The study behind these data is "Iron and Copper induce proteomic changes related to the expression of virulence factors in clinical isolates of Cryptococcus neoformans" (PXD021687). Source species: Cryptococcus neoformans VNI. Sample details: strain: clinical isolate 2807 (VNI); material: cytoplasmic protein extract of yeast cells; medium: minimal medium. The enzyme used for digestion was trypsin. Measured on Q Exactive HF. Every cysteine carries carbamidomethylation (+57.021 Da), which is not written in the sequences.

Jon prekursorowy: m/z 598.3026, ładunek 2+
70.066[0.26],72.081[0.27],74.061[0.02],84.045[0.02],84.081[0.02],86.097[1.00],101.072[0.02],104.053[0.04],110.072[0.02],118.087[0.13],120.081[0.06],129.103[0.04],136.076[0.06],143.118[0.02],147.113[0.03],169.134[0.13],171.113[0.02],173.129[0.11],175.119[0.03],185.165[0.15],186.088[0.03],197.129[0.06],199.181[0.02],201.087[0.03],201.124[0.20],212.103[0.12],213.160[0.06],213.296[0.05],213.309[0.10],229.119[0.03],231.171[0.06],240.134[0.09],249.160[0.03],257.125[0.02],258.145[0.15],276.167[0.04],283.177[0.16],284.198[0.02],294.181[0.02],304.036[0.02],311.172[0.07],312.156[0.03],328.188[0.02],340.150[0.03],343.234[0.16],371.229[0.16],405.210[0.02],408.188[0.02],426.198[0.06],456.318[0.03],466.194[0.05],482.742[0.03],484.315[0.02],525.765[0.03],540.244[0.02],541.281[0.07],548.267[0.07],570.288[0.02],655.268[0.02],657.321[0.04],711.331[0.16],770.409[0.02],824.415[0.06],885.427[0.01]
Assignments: [(118.09, "y1 +V"), (231.17, "y2 +L"), (570.29, "y5 +HSD"), (657.32, "y6 +S"), (770.41, "y7 +I"), (885.43, "y8 +D"), (541.28, "y10^2+ +PV"), (212.10, "b3 +GGP"), (311.17, "b4 +V"), (426.20, "b5 +D"), (213.16, "y2-H2O"), (328.19, "y3-H2O"), (408.19, "b5-H2O"), (283.18, "a4"), (169.13, "internal-PV-CO"), (173.13, "internal-IS-CO"), (197.13, "internal-PV"), (201.12, "internal-IS"), (229.12, "internal-DI"), (312.16, "internal-PVD"), (70.07, "P immonium"), (72.08, "V immonium"), (86.10, "L/I immonium"), (110.07, "H immonium")]
Top candidate: GGPVDISHSDLV - 99%
PTMs: none | Share of listed intensity explained: 60% | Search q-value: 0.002 | Taxon: Cryptococcus neoformans | Precursor neutral mass: 1194.591 Da | Stretches of unproven order: H8-D10